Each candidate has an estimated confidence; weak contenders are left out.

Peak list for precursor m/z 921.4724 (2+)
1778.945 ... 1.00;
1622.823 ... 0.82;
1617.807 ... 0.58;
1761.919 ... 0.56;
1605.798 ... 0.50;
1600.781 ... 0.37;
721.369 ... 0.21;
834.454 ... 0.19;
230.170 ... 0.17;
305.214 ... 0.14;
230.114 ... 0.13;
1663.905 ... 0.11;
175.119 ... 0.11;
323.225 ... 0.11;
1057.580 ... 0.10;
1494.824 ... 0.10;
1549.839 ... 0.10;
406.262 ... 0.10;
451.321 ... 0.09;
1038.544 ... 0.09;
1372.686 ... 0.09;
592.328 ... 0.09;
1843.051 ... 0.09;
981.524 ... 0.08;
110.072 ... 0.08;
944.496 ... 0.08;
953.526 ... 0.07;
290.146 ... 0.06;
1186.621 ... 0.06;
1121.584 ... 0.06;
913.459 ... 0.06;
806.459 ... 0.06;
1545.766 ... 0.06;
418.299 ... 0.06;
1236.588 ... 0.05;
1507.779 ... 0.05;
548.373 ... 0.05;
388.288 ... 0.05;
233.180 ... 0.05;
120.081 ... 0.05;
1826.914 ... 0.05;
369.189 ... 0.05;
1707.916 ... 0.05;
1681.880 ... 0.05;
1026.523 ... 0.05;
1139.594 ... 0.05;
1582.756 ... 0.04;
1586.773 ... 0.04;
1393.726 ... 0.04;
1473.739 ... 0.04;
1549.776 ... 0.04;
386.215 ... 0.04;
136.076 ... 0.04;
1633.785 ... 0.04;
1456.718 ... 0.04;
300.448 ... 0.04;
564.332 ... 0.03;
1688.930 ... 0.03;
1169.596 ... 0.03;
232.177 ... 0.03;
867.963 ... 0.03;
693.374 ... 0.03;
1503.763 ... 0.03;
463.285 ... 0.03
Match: (tmtpro)-TGEEIFGTIGM(ox)RPN
Reliability: confident
Formula: C73[13C]7H129N19[15N]2O26S | Monoisotopic mass: 1840.9314 Da | Bonds covered: 10 of 13 | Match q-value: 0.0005 | From protein: Protein arginine N-methyltransferase 1 (PRMT1, Q99873) | Location: 327-340 | Species: Homo sapiens | Precursor neutral mass: 1840.930 Da | Specificity: one end was not made by the enzyme | Residues the ladder does not order: I9-M11, P13-N14
Assignments:
Imm-F	120.08
y2	230.11
tag ion	305.21
y3-NH3	369.19
y3	386.22
b1	406.26
b2	463.29
a3	564.33
b3	592.33
a4	693.37
b4	721.37
a5	806.46
b5	834.45
y9-CH4SO	944.50
a6	953.53
b6	981.52
b7	1038.54
y10-CH4SO	1057.58
y10	1121.58
b8	1139.59
y11-CH4SO	1186.62
y13-CH4SO	1372.69

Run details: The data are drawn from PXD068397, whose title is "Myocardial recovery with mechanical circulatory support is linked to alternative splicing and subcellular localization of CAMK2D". In terms of species, the sample is from Homo sapiens. Digestion: trypsin. The spectra were recorded on Q Exactive HF-X. Charge deconvolution was applied to those fragments whose charge was readable.